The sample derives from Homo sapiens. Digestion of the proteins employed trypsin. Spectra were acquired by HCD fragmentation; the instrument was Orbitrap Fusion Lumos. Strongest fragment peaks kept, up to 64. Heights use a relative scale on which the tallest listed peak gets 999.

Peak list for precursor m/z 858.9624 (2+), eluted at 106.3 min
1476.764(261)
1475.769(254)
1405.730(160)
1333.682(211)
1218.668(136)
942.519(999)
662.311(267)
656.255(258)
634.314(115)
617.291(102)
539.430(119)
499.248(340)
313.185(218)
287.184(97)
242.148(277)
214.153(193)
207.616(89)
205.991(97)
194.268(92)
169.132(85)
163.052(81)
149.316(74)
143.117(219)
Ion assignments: 942.52: y8, 1218.67: y10 +YI, 1333.68: y11 +D, 1475.77: y13 +AA, 242.15: b2 +[Carbamidomethyl]-IA, 313.19: b3 +A, 499.25: b5 +AD, 662.31: b6 +Y, 143.12: a1, 214.15: a2, 634.31: a6, 1476.76: y13 isotope
Peptide call: [Carbamidomethyl]-IAAADYIPTVEDILR
Conf.: 40%
Neutral mass: 1715.910 Da